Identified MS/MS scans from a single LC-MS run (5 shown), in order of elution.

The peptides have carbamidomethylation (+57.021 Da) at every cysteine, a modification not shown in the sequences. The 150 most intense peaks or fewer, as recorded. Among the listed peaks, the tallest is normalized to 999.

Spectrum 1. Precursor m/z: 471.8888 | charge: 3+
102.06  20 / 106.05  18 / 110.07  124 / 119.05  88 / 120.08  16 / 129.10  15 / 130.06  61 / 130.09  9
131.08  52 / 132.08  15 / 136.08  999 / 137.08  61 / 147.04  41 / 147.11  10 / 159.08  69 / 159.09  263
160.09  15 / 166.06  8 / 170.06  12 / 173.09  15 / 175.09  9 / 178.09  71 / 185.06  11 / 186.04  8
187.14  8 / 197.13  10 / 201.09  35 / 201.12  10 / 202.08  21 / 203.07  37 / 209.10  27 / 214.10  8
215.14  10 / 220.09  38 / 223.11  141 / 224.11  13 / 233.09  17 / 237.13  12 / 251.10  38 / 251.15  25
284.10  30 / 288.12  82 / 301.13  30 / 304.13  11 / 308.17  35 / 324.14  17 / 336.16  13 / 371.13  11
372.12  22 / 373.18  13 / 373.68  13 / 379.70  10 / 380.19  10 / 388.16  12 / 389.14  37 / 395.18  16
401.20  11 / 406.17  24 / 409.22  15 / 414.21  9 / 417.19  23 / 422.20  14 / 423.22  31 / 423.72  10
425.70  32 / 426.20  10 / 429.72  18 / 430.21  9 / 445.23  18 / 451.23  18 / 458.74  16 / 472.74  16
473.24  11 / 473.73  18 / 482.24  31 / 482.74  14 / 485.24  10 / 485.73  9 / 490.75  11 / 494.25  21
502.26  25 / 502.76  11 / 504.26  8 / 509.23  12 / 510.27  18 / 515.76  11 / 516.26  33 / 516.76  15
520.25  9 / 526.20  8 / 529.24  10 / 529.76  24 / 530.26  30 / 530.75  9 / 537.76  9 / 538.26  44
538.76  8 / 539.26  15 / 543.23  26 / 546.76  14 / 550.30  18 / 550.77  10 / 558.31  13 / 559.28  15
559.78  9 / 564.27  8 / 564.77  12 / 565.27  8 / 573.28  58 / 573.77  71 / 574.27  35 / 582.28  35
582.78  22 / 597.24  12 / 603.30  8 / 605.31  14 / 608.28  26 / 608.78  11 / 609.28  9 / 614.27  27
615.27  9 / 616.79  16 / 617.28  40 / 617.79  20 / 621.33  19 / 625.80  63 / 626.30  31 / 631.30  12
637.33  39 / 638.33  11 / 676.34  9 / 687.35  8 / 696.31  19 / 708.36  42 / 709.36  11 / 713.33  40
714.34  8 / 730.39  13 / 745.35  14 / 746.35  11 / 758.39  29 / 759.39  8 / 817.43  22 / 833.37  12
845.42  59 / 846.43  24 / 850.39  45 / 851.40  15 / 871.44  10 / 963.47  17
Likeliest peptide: YSAELHVAHWNS (99%)
Peak identities: {"136.08": "immonium Y", "159.09": "immonium W", "223.11": "a2", "110.07": "immonium H", "288.12": "int. SAE", "573.77": "y10-NH3²⁺", "159.08": "int. SA", "625.80": "y11²⁺", "137.08": "immonium Y 13C", "573.28": "y10-H2O²⁺", "131.08": "int. SA-CO", "850.39": "y7", "713.33": "y6", "617.28": "y11-NH3²⁺", "220.09": "y2", "251.10": "b2", "389.14": "y3-NH3", "203.07": "y2-NH3", "582.28": "y10²⁺", "201.09": "int. AE", "308.17": "int. HVA", "574.27": "y10-NH3²⁺ 13C", "425.70": "y7²⁺", "626.30": "y11²⁺ 13C", "482.24": "y8²⁺", "301.13": "int. WN", "614.27": "y5", "209.10": "int. AH", "543.23": "y4", "251.15": "int. LH", "406.17": "y3", "417.19": "y7-NH3²⁺", "582.78": "y10²⁺ 13C", "494.25": "int. VAHW", "202.08": "y2-H2O", "617.79": "y11-NH3²⁺ 13C", "102.06": "immonium E", "696.31": "y6-NH3", "445.23": "int. HVAH", "451.23": "int. AELH", "106.05": "y1", "473.73": "y8-NH3²⁺", "233.09": "b2-H2O", "963.47": "y8", "324.14": "int. HW", "395.18": "int. AHW", "616.79": "y11-H2O²⁺", "851.40": "y7 13C", "160.09": "immonium W 13C", "173.09": "int. AE-CO", "546.76": "y9²⁺", "482.74": "y8²⁺ 13C", "224.11": "a2 13C", "509.23": "int. AHWN", "388.16": "y3-H2O", "833.37": "y7-NH3", "597.24": "y5-NH3", "237.13": "int. HV", "401.20": "int. SAEL", "304.13": "b3-H2O", "426.20": "y7²⁺ 13C", "615.27": "y5 13C", "537.76": "y9-H2O²⁺", "526.20": "y4-NH3", "714.34": "y6 13C"}

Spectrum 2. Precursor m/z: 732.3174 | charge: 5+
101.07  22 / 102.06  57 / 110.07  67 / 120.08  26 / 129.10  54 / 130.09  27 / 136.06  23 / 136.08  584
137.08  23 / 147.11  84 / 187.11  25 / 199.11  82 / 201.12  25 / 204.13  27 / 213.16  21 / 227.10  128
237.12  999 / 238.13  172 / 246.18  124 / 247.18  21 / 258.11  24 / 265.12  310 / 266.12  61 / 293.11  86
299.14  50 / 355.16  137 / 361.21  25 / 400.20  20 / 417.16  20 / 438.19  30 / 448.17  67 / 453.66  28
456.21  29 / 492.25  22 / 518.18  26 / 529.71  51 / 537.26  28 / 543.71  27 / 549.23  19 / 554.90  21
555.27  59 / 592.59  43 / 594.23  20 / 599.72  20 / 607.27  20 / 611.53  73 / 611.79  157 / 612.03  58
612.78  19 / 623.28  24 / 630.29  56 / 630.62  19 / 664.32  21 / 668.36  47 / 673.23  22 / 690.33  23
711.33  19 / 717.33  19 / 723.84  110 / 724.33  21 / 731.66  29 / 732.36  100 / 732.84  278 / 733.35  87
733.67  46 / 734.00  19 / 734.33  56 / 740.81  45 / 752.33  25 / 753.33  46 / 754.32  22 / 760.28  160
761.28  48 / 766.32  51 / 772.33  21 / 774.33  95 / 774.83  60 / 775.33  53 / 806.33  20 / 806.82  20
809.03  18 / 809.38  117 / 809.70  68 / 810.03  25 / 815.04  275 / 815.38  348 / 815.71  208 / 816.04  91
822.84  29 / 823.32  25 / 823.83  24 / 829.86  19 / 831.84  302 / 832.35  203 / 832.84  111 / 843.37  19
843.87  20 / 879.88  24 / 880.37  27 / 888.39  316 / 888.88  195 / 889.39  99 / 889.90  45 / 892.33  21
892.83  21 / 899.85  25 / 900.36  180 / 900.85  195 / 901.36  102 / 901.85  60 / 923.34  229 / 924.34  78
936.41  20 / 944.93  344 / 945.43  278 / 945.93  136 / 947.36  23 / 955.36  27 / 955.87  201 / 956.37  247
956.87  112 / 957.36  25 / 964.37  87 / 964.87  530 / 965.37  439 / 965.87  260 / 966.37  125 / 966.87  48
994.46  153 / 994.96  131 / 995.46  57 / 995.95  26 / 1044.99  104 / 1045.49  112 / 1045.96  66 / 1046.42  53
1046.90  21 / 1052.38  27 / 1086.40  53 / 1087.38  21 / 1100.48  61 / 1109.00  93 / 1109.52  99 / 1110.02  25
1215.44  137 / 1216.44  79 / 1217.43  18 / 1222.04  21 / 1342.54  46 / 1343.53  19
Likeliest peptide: GCYHNGAYYEPEQTVLIDNCRQQCTCHVGK (99%)
Peak identities: {"136.08": "immonium Y", "815.38": "y20³⁺ 13C", "944.93": "y15²⁺", "888.39": "y14²⁺", "831.84": "y13²⁺", "945.43": "y15²⁺ 13C", "815.04": "y20³⁺", "923.34": "b8", "815.71": "y20³⁺ 13C2", "832.35": "y13²⁺ 13C", "888.88": "y14²⁺ 13C", "760.28": "b7", "994.46": "y16²⁺", "1215.44": "b10", "355.16": "int. PEQ", "945.93": "y15²⁺ 13C2", "994.96": "y16²⁺ 13C", "227.10": "int. EP", "1045.49": "y17²⁺ 13C", "832.84": "y13²⁺ 13C2", "1044.99": "y17²⁺", "889.39": "y14²⁺ 13C2", "774.33": "y12²⁺", "1109.00": "y18²⁺", "816.04": "y20³⁺ 13C3", "293.11": "int. YE", "147.11": "y1", "199.11": "int. EP-CO", "924.34": "b8 13C", "110.07": "immonium H", "774.83": "y12²⁺ 13C", "555.27": "int. PEQTV", "102.06": "immonium E", "995.46": "y16²⁺ 13C2", "630.29": "y15³⁺", "129.10": "y1-H2O", "775.33": "y12²⁺ 13C2", "1086.40": "b9", "761.28": "b7 13C", "668.36": "int. PEQTVL", "889.90": "y14²⁺ 13C3", "592.59": "y14³⁺", "456.21": "int. PEQT", "822.84": "y13-H2O²⁺", "453.66": "b8-NH3²⁺", "880.37": "y14-NH3²⁺ 13C", "204.13": "y2", "543.71": "b9²⁺", "130.09": "y1-NH3", "518.18": "b4", "995.95": "y16²⁺ 13C3", "187.11": "y2-NH3", "201.12": "int. TV", "823.32": "y13-NH3²⁺", "879.88": "y14-NH3²⁺", "823.83": "y13-NH3²⁺ 13C", "258.11": "int. EQ", "137.08": "immonium Y 13C", "101.07": "immonium Q", "213.16": "int. VL", "554.90": "y13³⁺", "936.41": "y15-NH3²⁺", "417.16": "int. QQC", "599.72": "b10-NH3²⁺", "630.62": "y15³⁺ 13C"}
Likely interfering peptide: TYEGMMHSSCQQEMMDVK, 3+, precursor 731.29. Ions: y2 246.18, b2 265.12, y3 361.21, y4 492.25, y5 623.28, y6 752.33, y11 1342.54

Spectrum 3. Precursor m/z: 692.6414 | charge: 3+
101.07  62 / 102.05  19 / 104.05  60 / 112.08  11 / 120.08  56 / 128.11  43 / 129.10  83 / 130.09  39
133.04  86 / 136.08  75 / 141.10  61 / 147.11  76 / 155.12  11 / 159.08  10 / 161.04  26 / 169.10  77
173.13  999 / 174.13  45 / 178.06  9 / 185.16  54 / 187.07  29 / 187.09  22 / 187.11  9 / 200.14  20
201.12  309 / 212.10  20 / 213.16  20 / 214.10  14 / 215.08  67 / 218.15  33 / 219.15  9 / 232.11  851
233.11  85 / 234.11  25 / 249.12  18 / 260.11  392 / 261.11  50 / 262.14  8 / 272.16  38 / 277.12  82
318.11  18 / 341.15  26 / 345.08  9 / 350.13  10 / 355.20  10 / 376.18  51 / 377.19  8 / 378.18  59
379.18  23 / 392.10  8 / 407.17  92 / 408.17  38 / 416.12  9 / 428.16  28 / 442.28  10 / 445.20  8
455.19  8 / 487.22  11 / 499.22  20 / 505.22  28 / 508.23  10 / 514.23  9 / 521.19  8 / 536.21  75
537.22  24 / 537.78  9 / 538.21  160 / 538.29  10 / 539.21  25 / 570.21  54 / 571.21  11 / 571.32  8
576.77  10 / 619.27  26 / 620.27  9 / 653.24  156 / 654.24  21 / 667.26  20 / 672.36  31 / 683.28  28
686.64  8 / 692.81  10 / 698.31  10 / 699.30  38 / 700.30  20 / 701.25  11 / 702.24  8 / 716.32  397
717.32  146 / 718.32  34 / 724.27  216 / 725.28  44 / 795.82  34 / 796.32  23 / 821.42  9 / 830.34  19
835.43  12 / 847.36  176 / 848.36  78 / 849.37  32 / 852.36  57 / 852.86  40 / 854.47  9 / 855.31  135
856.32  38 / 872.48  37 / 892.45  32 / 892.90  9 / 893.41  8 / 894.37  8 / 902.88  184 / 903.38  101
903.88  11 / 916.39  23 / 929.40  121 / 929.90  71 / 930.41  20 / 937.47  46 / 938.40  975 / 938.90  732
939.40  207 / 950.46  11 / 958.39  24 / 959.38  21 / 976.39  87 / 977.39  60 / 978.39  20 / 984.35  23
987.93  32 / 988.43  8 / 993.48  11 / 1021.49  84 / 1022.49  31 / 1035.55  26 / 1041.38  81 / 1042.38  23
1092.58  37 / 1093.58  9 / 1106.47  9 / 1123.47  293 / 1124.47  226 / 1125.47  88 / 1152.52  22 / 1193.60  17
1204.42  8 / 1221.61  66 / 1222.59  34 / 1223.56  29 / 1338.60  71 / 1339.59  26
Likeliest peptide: TVATLRETYGEMADCCAK (99%)
Peak identities: {"173.13": "a2", "938.40": "y16²⁺", "938.90": "y16²⁺ 13C", "201.12": "b2", "724.27": "y6", "939.40": "y16²⁺ 13C2", "902.88": "y15²⁺", "538.21": "y4", "653.24": "y5", "855.31": "y7", "929.40": "y16-H2O²⁺", "903.38": "y15²⁺ 13C", "133.04": "immonium C(cam)", "129.10": "y1-H2O", "1041.38": "y9", "147.11": "y1", "136.08": "immonium Y", "929.90": "y16-H2O²⁺ 13C", "1221.61": "b11", "104.05": "immonium M", "378.18": "y3", "852.36": "y14²⁺", "174.13": "a2 13C", "725.28": "y6 13C", "852.86": "y14²⁺ 13C", "130.09": "y1-NH3", "856.32": "y7 13C", "272.16": "b3", "872.48": "b8", "1092.58": "b10", "795.82": "y13²⁺", "218.15": "y2", "987.93": "y17²⁺", "187.07": "int. GE", "428.16": "y7²⁺", "1035.55": "b9", "539.21": "y4 13C", "1042.38": "y9 13C", "984.35": "y8", "796.32": "y13²⁺ 13C", "379.18": "y3 13C", "654.24": "y5 13C", "930.41": "y16-H2O²⁺ 13C2", "200.14": "y2-H2O", "102.05": "immonium E", "318.11": "y5-H2O²⁺", "903.88": "y15²⁺ 13C2", "159.08": "int. GE-CO", "442.28": "int. ATLR", "355.20": "b4-H2O", "350.13": "int. YGE", "219.15": "y2 13C", "537.78": "b10-H2O²⁺", "854.47": "b8-H2O", "1093.58": "b10 13C", "894.37": "y15-NH3²⁺", "521.19": "y9²⁺", "686.64": "precursor-H2O³⁺", "392.10": "int. CCA", "988.43": "y17²⁺ 13C"}

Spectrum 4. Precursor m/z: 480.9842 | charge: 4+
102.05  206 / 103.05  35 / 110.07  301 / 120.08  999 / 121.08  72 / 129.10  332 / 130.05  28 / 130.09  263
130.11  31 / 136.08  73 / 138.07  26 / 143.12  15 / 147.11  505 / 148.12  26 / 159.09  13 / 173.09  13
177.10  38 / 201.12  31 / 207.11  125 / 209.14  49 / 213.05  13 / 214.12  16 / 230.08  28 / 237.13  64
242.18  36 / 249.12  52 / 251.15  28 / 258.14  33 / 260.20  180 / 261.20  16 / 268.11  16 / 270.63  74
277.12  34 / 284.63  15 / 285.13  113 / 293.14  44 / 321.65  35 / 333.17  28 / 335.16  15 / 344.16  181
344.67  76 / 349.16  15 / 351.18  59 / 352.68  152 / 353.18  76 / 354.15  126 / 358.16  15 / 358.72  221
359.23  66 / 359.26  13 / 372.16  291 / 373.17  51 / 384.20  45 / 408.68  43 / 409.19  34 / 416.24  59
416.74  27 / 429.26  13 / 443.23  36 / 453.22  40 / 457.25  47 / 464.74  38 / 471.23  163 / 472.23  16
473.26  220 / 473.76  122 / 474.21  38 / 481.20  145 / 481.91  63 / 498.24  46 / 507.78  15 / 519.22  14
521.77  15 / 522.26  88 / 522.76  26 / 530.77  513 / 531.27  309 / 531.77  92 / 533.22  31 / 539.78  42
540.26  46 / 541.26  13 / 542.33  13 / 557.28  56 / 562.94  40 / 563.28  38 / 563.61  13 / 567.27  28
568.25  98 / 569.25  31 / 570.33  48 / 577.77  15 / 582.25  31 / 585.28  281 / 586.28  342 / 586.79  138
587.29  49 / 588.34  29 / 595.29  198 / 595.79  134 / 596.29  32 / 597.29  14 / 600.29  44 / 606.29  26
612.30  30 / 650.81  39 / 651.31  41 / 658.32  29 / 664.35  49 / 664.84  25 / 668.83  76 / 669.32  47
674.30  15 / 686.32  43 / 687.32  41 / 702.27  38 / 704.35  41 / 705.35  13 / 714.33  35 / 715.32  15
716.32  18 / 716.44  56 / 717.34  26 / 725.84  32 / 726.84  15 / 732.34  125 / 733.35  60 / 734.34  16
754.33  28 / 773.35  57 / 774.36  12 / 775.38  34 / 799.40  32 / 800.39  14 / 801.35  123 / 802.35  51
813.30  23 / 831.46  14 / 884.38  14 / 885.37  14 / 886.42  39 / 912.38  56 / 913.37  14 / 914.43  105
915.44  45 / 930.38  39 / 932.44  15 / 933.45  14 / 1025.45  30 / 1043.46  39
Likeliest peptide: SFHVNFEDNDNRSVLK (99%)
Peak identities: {"120.08": "immonium F", "530.77": "y9²⁺", "147.11": "y1", "586.28": "y10-H2O²⁺", "129.10": "y1-H2O", "531.27": "y9²⁺ 13C", "110.07": "immonium H", "372.16": "b3", "585.28": "b5", "130.09": "y1-NH3", "358.72": "y6²⁺", "473.26": "y8²⁺", "102.05": "immonium E", "595.29": "y10²⁺", "260.20": "y2", "471.23": "b4", "586.79": "y10-H2O²⁺ 13C", "595.79": "y10²⁺ 13C", "354.15": "b3-H2O", "207.11": "a2", "732.34": "b6", "473.76": "y8²⁺ 13C", "285.13": "int. FH", "568.25": "b5-NH3", "531.77": "y9²⁺ 13C2", "522.26": "y9-NH3²⁺", "668.83": "y11²⁺", "121.08": "immonium F 13C", "359.23": "y6²⁺ 13C", "237.13": "int. HV", "733.35": "b6 13C", "416.24": "y7²⁺", "351.18": "int. HVN", "716.44": "y6", "249.12": "int. FE-CO", "373.17": "b3 13C", "209.14": "int. HV-CO", "587.29": "y10-H2O²⁺ 13C2", "457.25": "int. NRSV", "498.24": "int. FHVN", "384.20": "int. FHV", "293.14": "b5²⁺", "704.35": "a6", "562.94": "y14³⁺", "453.22": "b4-H2O", "464.74": "y8-NH3²⁺", "563.28": "y14³⁺ 13C", "242.18": "y2-H2O", "714.33": "b6-H2O", "277.12": "int. FE", "775.38": "y13²⁺", "725.84": "y12²⁺", "596.29": "y10²⁺ 13C2", "130.11": "y1-H2O 13C", "569.25": "b5-NH3 13C", "567.27": "b5-H2O", "230.08": "int. DN", "416.74": "y7²⁺ 13C", "522.76": "y9-NH3²⁺ 13C", "148.12": "y1 13C", "717.34": "y12-NH3²⁺", "214.12": "int. VN", "261.20": "y2 13C", "734.34": "b6 13C2", "472.23": "b4 13C", "715.32": "b6-NH3", "521.77": "y9-H2O²⁺", "284.63": "b5-NH3²⁺", "358.16": "b6-NH3²⁺", "831.46": "y7", "359.26": "y3", "563.61": "y14³⁺ 13C2", "705.35": "a6 13C"}

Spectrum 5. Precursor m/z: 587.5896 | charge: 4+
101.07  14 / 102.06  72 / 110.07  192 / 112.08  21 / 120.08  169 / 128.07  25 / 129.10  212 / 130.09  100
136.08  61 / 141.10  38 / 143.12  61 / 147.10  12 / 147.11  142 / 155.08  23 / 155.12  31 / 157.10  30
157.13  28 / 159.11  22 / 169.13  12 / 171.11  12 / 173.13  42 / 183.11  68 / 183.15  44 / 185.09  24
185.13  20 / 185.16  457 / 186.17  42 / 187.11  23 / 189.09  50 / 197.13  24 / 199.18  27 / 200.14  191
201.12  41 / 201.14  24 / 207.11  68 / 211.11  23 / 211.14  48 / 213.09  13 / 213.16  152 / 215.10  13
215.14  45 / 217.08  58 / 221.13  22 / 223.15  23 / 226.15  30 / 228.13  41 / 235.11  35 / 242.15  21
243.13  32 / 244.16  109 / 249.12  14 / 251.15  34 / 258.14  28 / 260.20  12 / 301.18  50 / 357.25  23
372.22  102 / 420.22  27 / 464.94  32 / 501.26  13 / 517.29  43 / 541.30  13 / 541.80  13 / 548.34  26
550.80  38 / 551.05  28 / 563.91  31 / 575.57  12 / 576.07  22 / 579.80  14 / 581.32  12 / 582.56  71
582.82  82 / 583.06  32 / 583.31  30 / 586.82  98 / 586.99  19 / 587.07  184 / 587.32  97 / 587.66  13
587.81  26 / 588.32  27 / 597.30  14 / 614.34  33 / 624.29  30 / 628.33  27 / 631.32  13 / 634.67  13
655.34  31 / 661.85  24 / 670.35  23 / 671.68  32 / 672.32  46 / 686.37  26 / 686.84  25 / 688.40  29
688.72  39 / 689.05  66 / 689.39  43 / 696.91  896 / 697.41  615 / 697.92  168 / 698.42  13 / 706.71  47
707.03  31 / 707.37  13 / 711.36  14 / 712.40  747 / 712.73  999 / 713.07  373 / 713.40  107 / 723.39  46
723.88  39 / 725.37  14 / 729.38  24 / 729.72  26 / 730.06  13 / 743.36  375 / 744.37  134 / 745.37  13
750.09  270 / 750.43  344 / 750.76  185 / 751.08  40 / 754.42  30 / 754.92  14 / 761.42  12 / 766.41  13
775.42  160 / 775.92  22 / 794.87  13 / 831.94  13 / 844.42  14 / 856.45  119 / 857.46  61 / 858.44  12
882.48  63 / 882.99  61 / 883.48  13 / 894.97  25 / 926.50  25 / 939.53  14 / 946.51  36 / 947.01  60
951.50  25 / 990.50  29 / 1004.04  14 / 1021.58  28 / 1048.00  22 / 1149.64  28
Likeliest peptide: VLAGRLTEDPAERVLLLEAGPK (99%)
Peak identities: {"712.73": "y20³⁺ 13C", "696.91": "y13²⁺", "712.40": "y20³⁺", "697.41": "y13²⁺ 13C", "185.16": "a2", "713.07": "y20³⁺ 13C2", "750.43": "y21³⁺ 13C", "750.09": "y21³⁺", "129.10": "y1-H2O", "750.76": "y21³⁺ 13C2", "697.92": "y13²⁺ 13C2", "213.16": "b2", "147.11": "y1", "244.16": "y2", "713.40": "y20³⁺ 13C3", "372.22": "y4", "130.09": "y1-NH3", "102.06": "immonium E", "689.05": "y19³⁺ 13C", "301.18": "y3", "215.14": "int. LT", "186.17": "a2 13C", "688.72": "y19³⁺", "614.34": "y6", "243.13": "int. LE", "464.94": "y13³⁺", "226.15": "y2-H2O", "754.42": "b14²⁺", "688.40": "y13-NH3²⁺", "157.13": "int. LA-CO", "548.34": "y10²⁺", "197.13": "int. LT-H2O", "185.09": "int. DP-CO", "155.08": "int. GP", "242.15": "int. LAG", "185.13": "int. LA", "754.92": "b14²⁺ 13C", "698.42": "y13²⁺ 13C3", "501.26": "y5", "213.09": "int. DP"}

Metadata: Sample: Homo sapiens. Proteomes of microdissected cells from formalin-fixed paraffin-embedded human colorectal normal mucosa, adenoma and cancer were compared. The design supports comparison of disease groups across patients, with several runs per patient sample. Experimental condition: material: colorectal tissue, microdissected cells (FFPE); clinical group: normal mucosa. Ion dissociation was performed by HCD.